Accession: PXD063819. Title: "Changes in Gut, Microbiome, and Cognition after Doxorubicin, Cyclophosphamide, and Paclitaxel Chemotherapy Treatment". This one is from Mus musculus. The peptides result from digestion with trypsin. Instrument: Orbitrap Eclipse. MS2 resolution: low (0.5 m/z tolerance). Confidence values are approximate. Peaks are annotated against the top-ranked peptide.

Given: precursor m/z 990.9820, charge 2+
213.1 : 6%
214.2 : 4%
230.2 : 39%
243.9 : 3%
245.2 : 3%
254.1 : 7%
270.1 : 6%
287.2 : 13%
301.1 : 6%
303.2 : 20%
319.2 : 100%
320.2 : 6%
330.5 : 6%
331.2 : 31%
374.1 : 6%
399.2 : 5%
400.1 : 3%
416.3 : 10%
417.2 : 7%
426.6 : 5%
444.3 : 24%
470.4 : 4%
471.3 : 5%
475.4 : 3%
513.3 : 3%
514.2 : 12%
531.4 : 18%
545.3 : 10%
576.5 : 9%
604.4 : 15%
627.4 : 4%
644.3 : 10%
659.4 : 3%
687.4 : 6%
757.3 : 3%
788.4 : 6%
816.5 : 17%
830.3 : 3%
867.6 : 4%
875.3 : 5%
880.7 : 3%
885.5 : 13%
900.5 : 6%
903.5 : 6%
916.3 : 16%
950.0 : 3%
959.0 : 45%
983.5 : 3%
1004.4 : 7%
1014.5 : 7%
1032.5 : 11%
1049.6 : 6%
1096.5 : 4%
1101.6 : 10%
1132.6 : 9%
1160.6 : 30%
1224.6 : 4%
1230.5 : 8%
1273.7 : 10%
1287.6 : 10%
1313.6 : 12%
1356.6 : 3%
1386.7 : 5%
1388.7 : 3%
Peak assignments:
- 245.2: y2-NH3
- 303.2: a1
- 319.2: y3
- 331.2: b1
- 416.3: a2 or y4-H2O
- 444.3: b2
- 513.3: y5-H2O
- 514.2: y5-NH3
- 531.4: y5
- 576.5: a3
- 604.4: b3
- 627.4: y6-NH3
- 644.3: y6
- 757.3: y7
- 867.6: y8-H2O
- 885.5: y8
- 1014.5: y9
- 1096.5: b7
- 1101.6: y10
- 1224.6: b8
- 1230.5: y11
First choice: (+229.16)-TLC(+57.02)M(+15.99)ESEQILPDGSR [confident, 99%]
Modified residues: a TMT 6/10/11-plex tag on the N-terminus, carbamidomethylation on C3 and oxidation on M4
Molecular formula: C78[13C]4H138N21[15N]O30S2
Monoisotopic mass: 1979.9495 Da
Precursor error: -0.0 ppm
Matched intensity: 45%
Bonds covered: 11 of 14